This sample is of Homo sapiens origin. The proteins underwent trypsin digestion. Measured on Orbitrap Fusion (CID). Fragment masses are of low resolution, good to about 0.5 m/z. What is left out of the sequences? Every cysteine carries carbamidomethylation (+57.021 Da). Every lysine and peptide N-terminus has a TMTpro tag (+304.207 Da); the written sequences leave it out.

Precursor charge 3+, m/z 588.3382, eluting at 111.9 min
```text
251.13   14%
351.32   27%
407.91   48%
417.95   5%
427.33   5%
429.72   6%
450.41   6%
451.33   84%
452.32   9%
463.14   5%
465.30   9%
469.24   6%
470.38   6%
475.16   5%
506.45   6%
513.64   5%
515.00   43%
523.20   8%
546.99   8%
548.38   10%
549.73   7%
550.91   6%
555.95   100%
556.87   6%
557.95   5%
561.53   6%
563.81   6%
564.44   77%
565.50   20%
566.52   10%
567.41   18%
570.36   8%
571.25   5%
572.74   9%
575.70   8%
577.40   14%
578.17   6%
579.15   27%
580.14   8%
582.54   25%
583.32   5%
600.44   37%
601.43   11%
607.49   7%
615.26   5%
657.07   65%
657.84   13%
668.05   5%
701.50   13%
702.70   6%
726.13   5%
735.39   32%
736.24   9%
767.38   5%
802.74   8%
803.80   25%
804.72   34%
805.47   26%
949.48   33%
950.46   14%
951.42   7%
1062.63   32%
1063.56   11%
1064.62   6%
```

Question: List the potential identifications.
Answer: SMPDVDLHLK
Estimated confidence: almost certain

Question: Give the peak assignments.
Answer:
y3²⁺ 351.32
y4²⁺ 407.91
b5²⁺ 417.95
y1 451.33
y1 13C 452.32
y5²⁺ 465.30
y6²⁺ 515.00
y2 564.44
y2 13C 565.50
y7²⁺ 572.74
parent-H2O³⁺ 582.54
b8²⁺ 600.44
b9²⁺ 657.07
y3 701.50
y3 13C 702.70
b4 735.39
b4 13C 736.24
b6 949.48
b6 13C 950.46
b7 1062.63
b7 13C 1063.56

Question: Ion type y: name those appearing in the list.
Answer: y1, y2, y3, y4, y5, y6 and y7.

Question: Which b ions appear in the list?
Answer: b4, b5, b6, b7, b8 and b9.